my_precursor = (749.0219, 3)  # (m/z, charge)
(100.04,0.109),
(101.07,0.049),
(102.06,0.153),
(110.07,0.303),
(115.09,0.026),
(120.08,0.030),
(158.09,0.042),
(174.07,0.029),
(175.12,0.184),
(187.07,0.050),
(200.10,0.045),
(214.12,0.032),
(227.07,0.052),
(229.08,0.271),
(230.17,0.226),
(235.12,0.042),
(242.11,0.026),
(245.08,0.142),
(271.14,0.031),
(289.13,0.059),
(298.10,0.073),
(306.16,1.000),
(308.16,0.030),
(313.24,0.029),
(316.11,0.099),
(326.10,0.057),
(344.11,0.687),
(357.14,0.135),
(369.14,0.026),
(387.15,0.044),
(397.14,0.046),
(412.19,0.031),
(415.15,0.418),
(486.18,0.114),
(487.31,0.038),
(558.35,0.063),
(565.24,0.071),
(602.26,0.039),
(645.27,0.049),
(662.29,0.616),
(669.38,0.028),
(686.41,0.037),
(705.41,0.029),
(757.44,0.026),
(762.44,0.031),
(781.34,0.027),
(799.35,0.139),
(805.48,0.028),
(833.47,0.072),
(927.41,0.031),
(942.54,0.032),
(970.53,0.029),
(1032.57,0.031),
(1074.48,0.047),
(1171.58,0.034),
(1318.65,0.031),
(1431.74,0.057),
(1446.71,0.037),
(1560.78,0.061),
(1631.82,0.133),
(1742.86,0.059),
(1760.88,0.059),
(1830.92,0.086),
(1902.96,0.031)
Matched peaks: 175.12 -> y1 +R | 306.16 -> y2 +M | 565.24 -> y5 +GSD | 662.29 -> y6 +P | 799.35 -> y7 +H | 927.41 -> y8 +Q | 1074.48 -> y9 +F | 1431.74 -> y10 +K[TMT6plex] | 1560.78 -> y11 +E | 1631.82 -> y12 +A | 1830.92 -> y14 +AQ | 100.04 -> b1 +[Acetyl]-G | 229.08 -> b2 +E | 344.11 -> b3 +D | 415.15 -> b4 +A | 486.18 -> b5 +A | 1171.58 -> b9 | 1318.65 -> b10 +F | 1446.71 -> b11 +Q | 158.09 -> y1-17 | 289.13 -> y2-17 | 645.27 -> y6-17 | 781.34 -> y7-18 | 1742.86 -> y13-17 | 326.10 -> b3-18 | 397.14 -> b4-18 | 316.11 -> a3 | 387.15 -> a4 | 187.07 -> DA internal | 200.10 -> AQ internal | 227.07 -> ED-18 internal | 235.12 -> HP internal | 242.11 -> PGS internal | 245.08 -> ED internal | 271.14 -> AAQ internal | 357.14 -> PGSD internal | 487.31 -> EK[TMT6plex] internal | 558.35 -> AEK[TMT6plex] internal | 686.41 -> QAEK[TMT6plex] internal | 705.41 -> AEK[TMT6plex]F internal | 762.44 -> EK[TMT6plex]FQ internal | 101.07 -> immonium Q | 102.06 -> immonium E | 110.07 -> immonium H | 120.08 -> immonium F | 230.17 -> cleaved tag
Top hit: [Acetyl]-GEDAAQAEK[TMT6plex]FQHPGSDMR
Chance of being right: 0.99
Modifications: acetylation on the N-terminus and a TMT 6/10/11-plex tag on K9; Elemental formula: C91[13C]4H146N27[15N]O33S; Calculated monoisotopic mass: 2244.0432 Da; Precursor error: +0.3 ppm; Bonds covered: 15 of 17; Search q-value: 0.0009; Protein's organism: Homo sapiens; Observed mass: 2244.044 Da; Stretches of unproven order: G14-D16

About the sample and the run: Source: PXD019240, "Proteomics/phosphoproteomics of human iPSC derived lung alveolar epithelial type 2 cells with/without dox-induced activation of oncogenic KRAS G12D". The sample was prepared from Homo sapiens. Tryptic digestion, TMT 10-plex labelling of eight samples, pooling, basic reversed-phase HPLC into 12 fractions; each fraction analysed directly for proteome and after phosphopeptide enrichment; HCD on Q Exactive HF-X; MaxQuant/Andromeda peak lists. Experimental condition: strain: iPSC line with NKX2-1 GFP and SFTPC tdTomato reporters; material: iPSC-derived alveolar epithelial type 2 cells; genotype: doxycycline-inducible KRAS G12D in AAVS1; extract: whole proteome; tmt mix: doxycycline vs vehicle. Digest: trypsin. The instrument in this experiment was Q Exactive HF-X. Note that fragments of known charge are reported as if singly charged.